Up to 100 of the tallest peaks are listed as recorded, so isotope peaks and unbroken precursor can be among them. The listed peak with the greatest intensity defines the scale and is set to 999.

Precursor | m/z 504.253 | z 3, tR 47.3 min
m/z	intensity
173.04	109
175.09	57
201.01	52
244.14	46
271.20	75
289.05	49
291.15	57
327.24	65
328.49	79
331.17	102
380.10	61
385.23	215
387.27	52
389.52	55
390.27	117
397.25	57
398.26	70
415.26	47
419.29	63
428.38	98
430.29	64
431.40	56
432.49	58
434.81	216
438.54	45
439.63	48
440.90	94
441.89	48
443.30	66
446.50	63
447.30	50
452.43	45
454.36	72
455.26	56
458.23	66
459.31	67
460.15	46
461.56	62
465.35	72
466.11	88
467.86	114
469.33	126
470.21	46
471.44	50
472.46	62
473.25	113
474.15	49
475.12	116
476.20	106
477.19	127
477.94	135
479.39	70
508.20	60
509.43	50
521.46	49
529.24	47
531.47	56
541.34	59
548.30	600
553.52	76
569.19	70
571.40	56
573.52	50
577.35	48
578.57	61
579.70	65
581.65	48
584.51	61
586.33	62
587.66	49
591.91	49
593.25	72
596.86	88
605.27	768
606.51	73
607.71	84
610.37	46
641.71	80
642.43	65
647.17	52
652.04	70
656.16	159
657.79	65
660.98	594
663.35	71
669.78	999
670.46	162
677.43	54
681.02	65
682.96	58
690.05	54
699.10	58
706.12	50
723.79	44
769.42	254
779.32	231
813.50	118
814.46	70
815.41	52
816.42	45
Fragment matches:
| m/z | ion |
|---|---|
| 173.04 | b2 |
| 291.15 | y3 |
| 385.23 | y7++ |
| 428.38 | b8++ or y4 |
| 434.81 | y8++ |
| 529.24 | b5 |
| 541.34 | y5 |
| 548.30 | y10++ |
| 605.27 | y11++ |
| 656.16 | y6 |
| 660.98 | y12-H2O++ |
| 669.78 | y12++ |
| 769.42 | y7 |
Likeliest peptide: GDENINVLDLHSGK [firm, 99%]
Modified residues: none | Chemical formula: C63H103N19O24 | Theoretical neutral mass: 1509.7423 Da | Intensity explained: 41% | Cleavages seen: 9 of 13 | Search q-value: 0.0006 | Precursor neutral mass: 1509.737 Da | Residues whose order the peaks leave open: G1-D2, L10-H11, S12-K14

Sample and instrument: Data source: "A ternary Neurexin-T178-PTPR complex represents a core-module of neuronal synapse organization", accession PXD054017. Species in the dataset: Mus musculus and Rattus norvegicus. Experimental condition: material: brain membrane fraction; treatment: affinity purification with anti-PTPRS; method: Orbitrap Elite, CID top10. Enzyme used for proteolysis: trypsin. Which fragmentation method? CID. Fragment m/z values are accurate only to about 0.5.